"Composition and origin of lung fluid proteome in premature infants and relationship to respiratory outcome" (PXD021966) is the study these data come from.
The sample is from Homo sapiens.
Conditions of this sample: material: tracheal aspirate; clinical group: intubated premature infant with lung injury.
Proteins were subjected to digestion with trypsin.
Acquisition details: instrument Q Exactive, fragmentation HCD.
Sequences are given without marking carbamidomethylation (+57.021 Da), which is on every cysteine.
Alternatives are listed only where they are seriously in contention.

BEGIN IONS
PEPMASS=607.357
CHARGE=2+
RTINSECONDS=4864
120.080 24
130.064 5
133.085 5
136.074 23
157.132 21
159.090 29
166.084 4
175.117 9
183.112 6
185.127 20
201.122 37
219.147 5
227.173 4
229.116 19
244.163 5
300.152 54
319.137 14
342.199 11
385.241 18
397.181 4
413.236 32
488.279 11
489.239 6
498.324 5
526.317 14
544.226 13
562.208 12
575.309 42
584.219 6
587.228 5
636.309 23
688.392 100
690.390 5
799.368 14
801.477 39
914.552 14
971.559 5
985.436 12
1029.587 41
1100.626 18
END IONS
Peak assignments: 175.117: y_1 +R; 488.279: y_4 +ALE; 575.309: y_5 +S; 688.392: y_6 +L; 801.477: y_7 +I; 914.552: y_8 +L; 1029.587: y_9 +D; 1100.626: y_10 +A; 185.127: b_2 +IA; 300.152: b_3 +D; 413.236: b_4 +L; 526.317: b_5 +I; 157.132: a_2; 385.241: a_4; 498.324: a_5; 183.112: int(LS-H2O); 201.122: int(LS); 227.173: int(LI); 229.116: int(DL); 342.199: int(DLI)
Assignment: IADLILSALER
Reliability: 99%
Chemical formula: C54H96N14O17
Monoisotopic mass: 1212.7078 Da
Intensity explained: 70%
Source protein: UPF0764 protein C16orf89 (C16orf89, Q6UX73)
Protein positions: 35-45
Neutral mass: 1212.699 Da